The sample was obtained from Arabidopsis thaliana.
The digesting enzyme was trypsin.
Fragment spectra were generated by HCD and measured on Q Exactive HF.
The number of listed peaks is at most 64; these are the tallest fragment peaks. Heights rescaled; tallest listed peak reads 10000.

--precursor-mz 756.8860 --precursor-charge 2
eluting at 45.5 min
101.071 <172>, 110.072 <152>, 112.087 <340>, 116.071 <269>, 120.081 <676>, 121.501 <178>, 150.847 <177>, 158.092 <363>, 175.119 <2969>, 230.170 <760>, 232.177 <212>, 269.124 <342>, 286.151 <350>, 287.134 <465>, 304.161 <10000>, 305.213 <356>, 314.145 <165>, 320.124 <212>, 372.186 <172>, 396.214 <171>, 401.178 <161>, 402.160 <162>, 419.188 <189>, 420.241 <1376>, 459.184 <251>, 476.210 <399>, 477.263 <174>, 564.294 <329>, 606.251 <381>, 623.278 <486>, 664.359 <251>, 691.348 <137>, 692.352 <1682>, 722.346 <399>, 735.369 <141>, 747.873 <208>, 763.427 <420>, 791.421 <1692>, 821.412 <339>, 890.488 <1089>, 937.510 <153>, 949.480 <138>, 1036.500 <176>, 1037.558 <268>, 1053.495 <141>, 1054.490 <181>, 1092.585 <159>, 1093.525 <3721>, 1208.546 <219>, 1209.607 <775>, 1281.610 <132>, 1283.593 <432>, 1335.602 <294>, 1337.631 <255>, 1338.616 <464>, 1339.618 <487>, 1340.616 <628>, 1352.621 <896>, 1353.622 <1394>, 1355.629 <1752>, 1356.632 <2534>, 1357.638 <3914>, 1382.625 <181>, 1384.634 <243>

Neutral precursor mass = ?
It comes to 1511.757 Da, via (m/z − 1.00728) × 2.

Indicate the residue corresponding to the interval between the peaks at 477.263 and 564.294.
Gap 87.031: serine (S), residue mass 87.032.

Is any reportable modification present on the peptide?
Yes, it carries a TMTpro tag on the N-terminus and deamidation on N1.

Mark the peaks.
Imm-Q = 101.071; Imm-R-17 = 112.087; Imm-F = 120.081; y1-17 = 158.092; y1 = 175.119; y2-18 = 286.151; y2-17 = 287.134; y2 = 304.161; cleaved tag = 305.213; FGD internal = 320.124; GSQV internal = 372.186; y3-18 = 401.178; y3-17 = 402.160; y3 = 419.188; b1 = 420.241; y4-17 = 459.184; y4 = 476.210; b2 = 477.263; b3 = 564.294; y5-17 = 606.251; y5 = 623.278; a4 = 664.359; b4 = 692.352; y6 = 722.346; precursor-18^2 = 747.873; a5 = 763.427; b5 = 791.421; y7 = 821.412; b6 = 890.488; y8 = 949.480; y9 = 1036.500; b7 = 1037.558; y10 = 1093.525; b9 = 1209.607

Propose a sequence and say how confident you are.
(tmtpro)-N(deam)GSQVVFGDER (99%)

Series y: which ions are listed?
y1, y2, y3, y4, y5, y6, y7, y8, y9 and y10.